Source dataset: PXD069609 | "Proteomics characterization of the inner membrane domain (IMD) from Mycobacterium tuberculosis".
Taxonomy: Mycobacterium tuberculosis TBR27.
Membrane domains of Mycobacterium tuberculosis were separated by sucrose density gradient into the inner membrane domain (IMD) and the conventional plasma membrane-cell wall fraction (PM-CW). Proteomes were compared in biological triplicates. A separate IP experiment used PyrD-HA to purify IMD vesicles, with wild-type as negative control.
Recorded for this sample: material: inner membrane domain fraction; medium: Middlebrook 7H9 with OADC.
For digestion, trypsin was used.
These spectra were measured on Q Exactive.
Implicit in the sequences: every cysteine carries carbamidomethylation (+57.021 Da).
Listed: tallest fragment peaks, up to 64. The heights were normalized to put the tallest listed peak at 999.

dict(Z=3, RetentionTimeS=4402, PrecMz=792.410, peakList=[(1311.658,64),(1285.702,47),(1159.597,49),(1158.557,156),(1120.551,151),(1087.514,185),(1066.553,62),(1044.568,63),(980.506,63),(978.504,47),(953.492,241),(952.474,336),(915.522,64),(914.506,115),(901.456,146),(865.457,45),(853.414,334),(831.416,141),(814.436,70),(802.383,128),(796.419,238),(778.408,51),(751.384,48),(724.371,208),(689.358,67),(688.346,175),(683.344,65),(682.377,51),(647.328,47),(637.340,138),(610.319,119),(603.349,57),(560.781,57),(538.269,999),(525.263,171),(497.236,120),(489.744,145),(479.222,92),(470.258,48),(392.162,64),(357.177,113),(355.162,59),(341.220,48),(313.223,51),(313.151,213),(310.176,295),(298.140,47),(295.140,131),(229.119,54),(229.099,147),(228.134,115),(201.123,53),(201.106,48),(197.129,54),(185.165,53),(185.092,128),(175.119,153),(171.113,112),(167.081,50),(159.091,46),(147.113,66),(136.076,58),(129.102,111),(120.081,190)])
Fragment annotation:
- 538.269: y4
- 952.474: y8
- 853.414: y7
- 310.176: y2
- 953.492: y18++
- 796.419: b9-H2O
- 313.151: int(PSQ)
- 724.371: y6
- 229.099: int(PM)
- 637.340: y5
- 295.140: int(PSQ-H2O)
- 185.092: int(PS)
- 497.236: int(PSPSQ)
- 610.319: b7-H2O
- 228.134: b3
- 357.177: int(GGLE)
- 171.113: b2
- 129.102: y1-H2O
- 814.436: b9
- 689.358: y12++
- 147.113: y1
- 392.162: int(PMY)
- 980.506: b11-H2O
- 136.076: Imm-Y
- 229.119: int(VE)
- 197.129: int(VP)
- 201.123: int(VE-CO)
- 313.223: a4
- 167.081: int(PS-H2O)
- 470.258: b5
- 201.106: int(PM-CO)
- 341.220: b4
Peptide candidates:
- LGGLETGSVPSPSQIVESVPMYK	99%
Elemental formula: C105H171N25O35S
Explained intensity: 62%
Bond coverage: 13 of 22
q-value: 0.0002
Precursor neutral mass: 2374.208 Da
Probably mixed in: RASSPFGQFAAVADAVNPAVMDR (3+), giving y1 175.119, y6 688.346, y7 802.383, b8 831.416, y8 901.456, y10 1087.514, b11 1120.551, y11 1158.557